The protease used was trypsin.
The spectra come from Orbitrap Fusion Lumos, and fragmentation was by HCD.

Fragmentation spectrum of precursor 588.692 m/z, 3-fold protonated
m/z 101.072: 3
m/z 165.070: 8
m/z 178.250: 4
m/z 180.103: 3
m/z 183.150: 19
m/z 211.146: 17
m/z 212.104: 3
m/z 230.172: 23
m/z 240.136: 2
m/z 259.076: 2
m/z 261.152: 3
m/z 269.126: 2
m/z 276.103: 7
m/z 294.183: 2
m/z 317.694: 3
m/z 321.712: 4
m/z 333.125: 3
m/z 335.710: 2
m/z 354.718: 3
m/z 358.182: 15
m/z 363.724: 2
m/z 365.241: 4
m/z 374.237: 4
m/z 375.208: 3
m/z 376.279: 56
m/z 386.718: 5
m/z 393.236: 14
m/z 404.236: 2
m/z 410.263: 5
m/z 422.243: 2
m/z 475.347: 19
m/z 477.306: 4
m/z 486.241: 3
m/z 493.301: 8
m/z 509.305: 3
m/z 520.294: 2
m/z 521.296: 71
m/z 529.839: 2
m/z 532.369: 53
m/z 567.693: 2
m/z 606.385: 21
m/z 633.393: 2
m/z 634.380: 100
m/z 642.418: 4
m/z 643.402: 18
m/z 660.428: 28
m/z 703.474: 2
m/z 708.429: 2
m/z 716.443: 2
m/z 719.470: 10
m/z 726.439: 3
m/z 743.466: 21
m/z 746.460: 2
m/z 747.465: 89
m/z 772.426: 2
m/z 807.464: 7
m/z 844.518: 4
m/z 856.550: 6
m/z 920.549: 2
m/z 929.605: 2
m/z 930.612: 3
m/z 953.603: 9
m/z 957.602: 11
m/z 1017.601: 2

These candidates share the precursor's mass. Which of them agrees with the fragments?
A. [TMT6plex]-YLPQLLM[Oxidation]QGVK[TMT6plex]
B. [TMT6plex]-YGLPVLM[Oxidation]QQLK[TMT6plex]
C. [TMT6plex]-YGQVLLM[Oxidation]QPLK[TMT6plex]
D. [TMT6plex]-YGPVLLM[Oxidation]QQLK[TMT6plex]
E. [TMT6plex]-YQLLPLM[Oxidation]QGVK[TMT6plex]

E fits best. Series b and y, matched ions: 10 for A, 2 for B, 2 for C, 2 for D and 15 for E.

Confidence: 0.99
Identified fragments: 101.072: imm. Q; 183.150: int(LP-CO); 211.146: int(LP); 230.172: cleaved tag; 276.103: int(M[Oxidation]Q); 333.125: int(M[Oxidation]QG); 358.182: int(PLM[Oxidation]); 365.241: a1; 376.279: y1; 393.236: b1; 404.236: y5++; 475.347: y2; 477.306: y7-CH4SO++; 486.241: int(PLM[Oxidation]Q); 493.301: a2; 509.305: y7++; 521.296: b2; 532.369: y3; 606.385: a3; 634.380: b3; 642.418: y4-H2O; 643.402: y4-NH3; 660.428: y4; 719.470: a4; 743.466: y5-CH4SO; 747.465: b4; 807.464: y5; 844.518: b5; 856.550: y6-CH4SO; 920.549: y6; 929.605: a6; 953.603: y7-CH4SO; 957.602: b6; 1017.601: y7